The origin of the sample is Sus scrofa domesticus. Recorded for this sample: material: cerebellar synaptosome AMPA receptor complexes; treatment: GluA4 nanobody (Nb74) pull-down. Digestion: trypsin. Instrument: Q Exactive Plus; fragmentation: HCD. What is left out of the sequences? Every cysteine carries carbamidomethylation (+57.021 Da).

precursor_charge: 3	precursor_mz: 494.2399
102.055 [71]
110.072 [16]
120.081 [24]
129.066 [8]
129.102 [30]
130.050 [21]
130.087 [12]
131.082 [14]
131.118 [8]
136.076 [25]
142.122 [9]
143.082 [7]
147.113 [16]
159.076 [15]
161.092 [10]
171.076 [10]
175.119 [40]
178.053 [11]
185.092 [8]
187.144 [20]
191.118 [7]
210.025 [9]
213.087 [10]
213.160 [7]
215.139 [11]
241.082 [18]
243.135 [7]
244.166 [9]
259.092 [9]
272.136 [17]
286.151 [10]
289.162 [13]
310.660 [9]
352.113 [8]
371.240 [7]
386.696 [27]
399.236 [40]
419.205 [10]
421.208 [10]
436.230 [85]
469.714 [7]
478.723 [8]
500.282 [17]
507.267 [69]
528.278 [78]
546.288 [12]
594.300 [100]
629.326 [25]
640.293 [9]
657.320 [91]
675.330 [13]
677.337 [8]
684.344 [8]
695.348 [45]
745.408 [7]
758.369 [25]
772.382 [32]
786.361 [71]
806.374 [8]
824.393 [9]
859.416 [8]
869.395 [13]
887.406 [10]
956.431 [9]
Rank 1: RELEEETSAFNR
Confidence: 99%
Modified residues: none
Monoisotopic mass: 1479.6954 Da
Mass error: +1.7 ppm
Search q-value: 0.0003
Peak assignments: 175.119: y1 +R | 289.162: y2 +N | 436.230: y3 +F | 507.267: y4 +A | 594.300: y5 +S | 695.348: y6 +T | 824.393: y7 +E | 286.151: b2 +RE | 399.236: b3 +L | 528.278: b4 +E | 657.320: b5 +E | 786.361: b6 +E | 887.406: b7 +T | 272.136: y2-NH3 | 419.205: y3-NH3 | 677.337: y6-H2O | 806.374: y7-H2O | 191.118: b3-H2O^2 | 640.293: b5-NH3 | 869.395: b7-H2O | 956.431: b8-H2O | 478.723: b8-H2O^2 | 371.240: a3 | 500.282: a4 | 629.326: a5 | 758.369: a6 | 859.416: a7 | 131.082: int(SA-CO) | 159.076: int(SA) | 215.139: int(EL-CO) | 241.082: int(EE-H2O) | 243.135: int(EL) | 259.092: int(EE) | 102.055: imm. E | 120.081: imm. F